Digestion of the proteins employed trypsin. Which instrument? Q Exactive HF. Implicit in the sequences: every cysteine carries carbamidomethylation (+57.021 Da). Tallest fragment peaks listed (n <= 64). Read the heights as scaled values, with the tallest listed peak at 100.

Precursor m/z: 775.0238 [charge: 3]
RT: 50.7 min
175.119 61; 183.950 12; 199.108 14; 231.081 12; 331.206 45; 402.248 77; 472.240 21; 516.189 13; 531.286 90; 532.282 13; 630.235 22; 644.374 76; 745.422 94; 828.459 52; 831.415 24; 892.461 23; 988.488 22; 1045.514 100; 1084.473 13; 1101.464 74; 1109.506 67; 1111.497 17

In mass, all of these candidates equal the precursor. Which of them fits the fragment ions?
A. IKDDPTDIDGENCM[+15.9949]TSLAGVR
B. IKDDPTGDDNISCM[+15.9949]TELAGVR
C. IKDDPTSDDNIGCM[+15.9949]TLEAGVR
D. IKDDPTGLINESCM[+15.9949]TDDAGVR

Chosen: C (IKDDPTSDDNIGCM[+15.9949]TLEAGVR). b and y ions matched: 4 for A, 7 for B, 10 for C and 4 for D.

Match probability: 99%
Identified fragments: 175.119 [y1]; 199.108 [int. PT]; 331.206 [y3]; 402.248 [y4]; 472.240 [b4]; 531.286 [y5]; 630.235 [int. PTSDDN]; 644.374 [y6]; 745.422 [y7]; 828.459 [y8-CH4SO]; 892.461 [y8]; 988.488 [y9-CH4SO]; 1045.514 [y10-CH4SO]; 1101.464 [b10]; 1109.506 [y10]